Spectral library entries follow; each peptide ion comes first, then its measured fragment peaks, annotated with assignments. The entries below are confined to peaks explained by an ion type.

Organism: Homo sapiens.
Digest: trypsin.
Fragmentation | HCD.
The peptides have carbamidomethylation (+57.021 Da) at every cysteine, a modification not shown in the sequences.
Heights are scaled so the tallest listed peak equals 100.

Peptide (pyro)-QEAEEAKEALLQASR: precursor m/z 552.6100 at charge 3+
[461.246,100] y4;[574.329,75] y5;[969.414,59] b9;[333.188,43] y3;[898.376,36] b8;[741.352,19] b14(2+);[1082.497,18] b10;[687.412,18] y6;[444.221,16] y4-17;[641.239,16] b6;
[201.087,16] EA internal;[442.267,14] KEAL internal;[312.118,13] b3;[570.203,13] b5;[887.488,12] y8;[262.150,12] y2;[443.232,10] y4-18;[441.159,10] b4;[330.128,10] EAE internal;[608.338,8] y11(2+);
[241.081,8] b2;[287.667,7] y5(2+);[880.364,7] b8-18;[222.121,6] y4-18(2+);[599.327,5] y11-18(2+);[316.160,5] y3-17;[242.149,5] LQ internal;[508.297,5] y9(2+);[329.181,5] EAK internal;[672.859,4] y12(2+);
[259.091,3] EE internal;[664.352,3] y12-18(2+) iso1;[951.407,3] b9-18;[557.298,3] y5-17;[769.340,3] b7;[1064.481,3] b10-18;[543.813,3] y10(2+);[708.373,2] y13(2+);[663.854,2] y12-18(2+);[401.167,2] AEEA internal;
[200.139,2] AK internal;[284.123,2] a3
Estimated confidence: 99%

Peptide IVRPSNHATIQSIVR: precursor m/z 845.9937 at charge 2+
[1322.732,100] y12;[369.263,99] b3;[175.120,62] y1;[837.490,28] precursor-17(2+);[185.165,19] a2;[667.392,18] b6;[1488.869,16] a14;[816.496,16] y7;[157.110,16] y1-18;[213.162,15] b2;
[1024.590,14] y9;[1516.846,13] b14;[387.272,13] y3;[112.087,12] R-17 immonium;[1304.721,11] b12;[887.531,10] y8
Estimated confidence: 99%

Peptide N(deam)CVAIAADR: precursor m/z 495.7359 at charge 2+
[616.340,100] y6;[715.408,62] y7;[276.064,59] b2;[545.303,43] y5;[157.133,42] AI-28 internal;[175.119,36] y1;[432.219,32] y4;[248.069,30] a2;[185.128,17] AI internal;[375.132,9] b3;
[361.182,7] y3;[273.119,7] y2-17;[344.156,6] y3-17;[446.169,6] b4;[158.092,5] y1-17;[415.193,5] y4-17;[256.164,4] AIA internal
Estimated confidence: 99%